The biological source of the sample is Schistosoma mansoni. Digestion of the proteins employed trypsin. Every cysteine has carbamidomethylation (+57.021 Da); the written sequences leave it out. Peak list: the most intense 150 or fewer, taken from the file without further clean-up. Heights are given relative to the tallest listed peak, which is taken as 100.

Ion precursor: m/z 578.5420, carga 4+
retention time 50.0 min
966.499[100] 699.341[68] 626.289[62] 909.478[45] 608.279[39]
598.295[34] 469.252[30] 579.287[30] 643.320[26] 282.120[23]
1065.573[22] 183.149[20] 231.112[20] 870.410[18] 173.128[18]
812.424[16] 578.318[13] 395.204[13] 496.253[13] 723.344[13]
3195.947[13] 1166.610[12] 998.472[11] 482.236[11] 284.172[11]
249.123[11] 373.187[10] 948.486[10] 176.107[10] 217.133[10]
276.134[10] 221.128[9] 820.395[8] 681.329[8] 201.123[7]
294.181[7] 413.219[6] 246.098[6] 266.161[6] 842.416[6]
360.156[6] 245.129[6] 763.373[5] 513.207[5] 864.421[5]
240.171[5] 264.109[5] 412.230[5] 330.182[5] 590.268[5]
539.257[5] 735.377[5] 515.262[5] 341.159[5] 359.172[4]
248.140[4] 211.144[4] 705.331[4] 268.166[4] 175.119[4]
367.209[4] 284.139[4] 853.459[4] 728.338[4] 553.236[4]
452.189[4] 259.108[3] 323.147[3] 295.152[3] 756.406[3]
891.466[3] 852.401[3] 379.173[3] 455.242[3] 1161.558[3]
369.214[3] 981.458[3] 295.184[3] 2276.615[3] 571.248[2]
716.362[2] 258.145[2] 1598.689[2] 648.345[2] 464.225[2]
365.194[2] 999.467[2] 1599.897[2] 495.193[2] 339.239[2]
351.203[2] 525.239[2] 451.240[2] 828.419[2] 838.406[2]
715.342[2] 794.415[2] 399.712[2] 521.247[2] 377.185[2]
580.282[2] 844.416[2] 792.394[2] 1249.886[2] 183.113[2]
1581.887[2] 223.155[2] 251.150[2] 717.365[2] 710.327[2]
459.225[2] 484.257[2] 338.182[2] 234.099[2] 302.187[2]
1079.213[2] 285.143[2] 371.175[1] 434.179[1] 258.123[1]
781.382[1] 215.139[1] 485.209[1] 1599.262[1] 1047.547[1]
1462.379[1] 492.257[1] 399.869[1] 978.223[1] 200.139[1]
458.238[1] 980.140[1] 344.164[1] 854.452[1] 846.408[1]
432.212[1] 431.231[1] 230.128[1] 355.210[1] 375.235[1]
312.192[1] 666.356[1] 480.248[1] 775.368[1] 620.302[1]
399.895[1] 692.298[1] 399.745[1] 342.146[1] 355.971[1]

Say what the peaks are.
* 284.172 = y(2)
* 355.210 = y(3)
* 412.230 = y(4)
* 469.252 = y(5)
* 598.295 = y(6)
* 699.341 = y(7)
* 812.424 = y(8)
* 909.478 = y(9)
* 455.242 = y(9)++
* 966.499 = y(10)
* 1065.573 = y(11)
* 1166.610 = y(12)
* 282.120 = b(3)
* 395.204 = b(4)
* 482.236 = b(5)
* 539.257 = b(6)
* 626.289 = b(7)
* 723.344 = b(8)
* 870.410 = b(9)
* 998.472 = b(10)
* 266.161 = y(2)-H2O
* 338.182 = y(3)-NH3
* 580.282 = y(6)-H2O
* 681.329 = y(7)-H2O
* 794.415 = y(8)-H2O
* 891.466 = y(9)-H2O
* 948.486 = y(10)-H2O
* 648.345 = y(13)-H2O++
* 264.109 = b(3)-H2O
* 464.225 = b(5)-H2O
* 521.247 = b(6)-H2O
* 608.279 = b(7)-H2O
* 705.331 = b(8)-H2O
* 852.401 = b(9)-H2O
* 367.209 = a(4)
* 842.416 = a(9)
* 173.128 = internal IS-CO
* 183.113 = internal IS-H2O
* 183.149 = internal PI-CO
* 201.123 = internal IS
* 211.144 = internal PI
* 215.139 = internal IT
* 217.133 = internal PF-CO
* 221.128 = internal FT-CO
* 223.155 = internal HI-CO
* 231.112 = internal FT-H2O
* 245.129 = internal PF
* 248.140 = internal FQ-CO
* 249.123 = internal FT
* 251.150 = internal HI
* 258.145 = internal ISG
* 268.166 = internal GPI
* 276.134 = internal FQ
* 294.181 = internal PIT-H2O
* 312.192 = internal PIT
* 323.147 = internal GGAH
* 359.172 = internal QFT-H2O
* 369.214 = internal GPIT
* 373.187 = internal PFQ
* 377.185 = internal QFT
* 295.184 = internal PIT-H2O iso1
* 999.467 = b(10) iso1

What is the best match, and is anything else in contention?
GSHISGSPFQFTVGPITEGGAHK (prob. 0.99)